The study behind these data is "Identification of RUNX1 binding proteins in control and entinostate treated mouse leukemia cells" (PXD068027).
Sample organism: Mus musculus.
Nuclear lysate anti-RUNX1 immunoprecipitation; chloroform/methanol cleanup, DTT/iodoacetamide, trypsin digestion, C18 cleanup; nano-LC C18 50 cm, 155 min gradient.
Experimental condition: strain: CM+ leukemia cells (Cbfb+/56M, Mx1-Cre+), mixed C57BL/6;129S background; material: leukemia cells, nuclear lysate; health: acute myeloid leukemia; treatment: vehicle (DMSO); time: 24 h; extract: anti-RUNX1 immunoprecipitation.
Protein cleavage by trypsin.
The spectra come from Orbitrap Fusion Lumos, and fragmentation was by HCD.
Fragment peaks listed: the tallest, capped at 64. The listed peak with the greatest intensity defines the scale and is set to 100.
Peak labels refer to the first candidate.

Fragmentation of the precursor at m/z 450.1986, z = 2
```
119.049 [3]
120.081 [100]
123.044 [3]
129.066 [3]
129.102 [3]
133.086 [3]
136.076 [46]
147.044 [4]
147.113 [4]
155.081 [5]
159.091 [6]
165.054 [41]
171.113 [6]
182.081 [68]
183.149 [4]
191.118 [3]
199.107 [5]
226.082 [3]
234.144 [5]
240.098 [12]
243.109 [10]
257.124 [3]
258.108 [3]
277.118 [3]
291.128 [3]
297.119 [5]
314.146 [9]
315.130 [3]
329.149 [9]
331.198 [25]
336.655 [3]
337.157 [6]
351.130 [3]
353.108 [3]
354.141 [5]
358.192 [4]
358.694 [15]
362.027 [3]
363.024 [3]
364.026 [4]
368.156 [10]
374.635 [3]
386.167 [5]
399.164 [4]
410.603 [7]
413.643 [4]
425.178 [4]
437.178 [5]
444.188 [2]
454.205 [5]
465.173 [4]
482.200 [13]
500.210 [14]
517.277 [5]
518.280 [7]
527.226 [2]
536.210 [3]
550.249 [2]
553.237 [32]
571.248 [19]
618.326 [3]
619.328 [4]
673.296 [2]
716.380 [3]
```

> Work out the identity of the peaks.
182.08 → y(1)
329.15 → y(2)
258.11 → b(2)
386.17 → b(3)
500.21 → b(4)
571.25 → b(5)
240.10 → b(2)-H2O
368.16 → b(3)-H2O
482.20 → b(4)-H2O
553.24 → b(5)-H2O
243.11 → internal-QN
257.12 → internal-QQ
314.15 → internal-QNA
120.08 → imm F
136.08 → imm Y

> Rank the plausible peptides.
EQQNAFY
Probability correct: 95%

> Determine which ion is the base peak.
m/z 120.081 is imm F: the immonium ion of phenylalanine.

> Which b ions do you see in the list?
b2, b3, b4 and b5.

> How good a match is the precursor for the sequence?
theoretical_mz=450.1983; error=+0.6 ppm.

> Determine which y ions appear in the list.
y1 and y2.